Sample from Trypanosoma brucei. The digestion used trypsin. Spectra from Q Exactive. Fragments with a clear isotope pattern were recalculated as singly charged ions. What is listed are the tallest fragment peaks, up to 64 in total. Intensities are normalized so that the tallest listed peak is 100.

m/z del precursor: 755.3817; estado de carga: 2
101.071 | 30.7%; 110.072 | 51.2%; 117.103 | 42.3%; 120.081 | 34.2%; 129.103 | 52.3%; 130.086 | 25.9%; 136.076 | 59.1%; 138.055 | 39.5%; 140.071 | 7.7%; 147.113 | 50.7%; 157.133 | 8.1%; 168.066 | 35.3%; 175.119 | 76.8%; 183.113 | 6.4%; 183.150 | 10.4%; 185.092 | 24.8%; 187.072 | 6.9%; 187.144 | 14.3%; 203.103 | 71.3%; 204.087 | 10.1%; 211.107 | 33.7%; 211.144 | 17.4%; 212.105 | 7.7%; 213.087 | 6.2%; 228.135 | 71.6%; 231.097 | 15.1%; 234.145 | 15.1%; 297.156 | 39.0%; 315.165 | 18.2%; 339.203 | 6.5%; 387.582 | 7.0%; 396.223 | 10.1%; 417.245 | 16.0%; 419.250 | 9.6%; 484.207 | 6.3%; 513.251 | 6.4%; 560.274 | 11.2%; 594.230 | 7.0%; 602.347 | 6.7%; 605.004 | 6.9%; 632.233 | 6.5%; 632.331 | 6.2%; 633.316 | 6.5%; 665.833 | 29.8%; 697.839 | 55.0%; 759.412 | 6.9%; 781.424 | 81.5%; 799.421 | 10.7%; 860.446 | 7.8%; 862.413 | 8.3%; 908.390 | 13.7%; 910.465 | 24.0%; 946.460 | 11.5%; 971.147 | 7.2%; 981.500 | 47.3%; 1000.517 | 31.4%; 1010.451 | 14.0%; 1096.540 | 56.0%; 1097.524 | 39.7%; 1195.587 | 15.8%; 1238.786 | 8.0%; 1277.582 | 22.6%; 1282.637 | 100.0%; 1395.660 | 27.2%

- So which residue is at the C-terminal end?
  Arginine, written R.

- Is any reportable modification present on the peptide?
  No modifications to list.

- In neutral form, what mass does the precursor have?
  1508.749 Da, which is the difference m/z − 1.00728 multiplied by 2.

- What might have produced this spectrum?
  - VQSVDAESSSFVVR, very high

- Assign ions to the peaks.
  101.071 = immonium Q, 120.081 = immonium F, 175.119 = y1, 211.107 = b2-NH3, 228.135 = b2, 297.156 = b3-H2O, 315.165 = b3, 396.223 = b4-H2O, 633.316 = y12-NH3++, 781.424 = y7, 910.465 = y8, 981.500 = y9, 1096.540 = y10, 1195.587 = y11, 1282.637 = y12

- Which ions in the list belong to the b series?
  b2 and b3.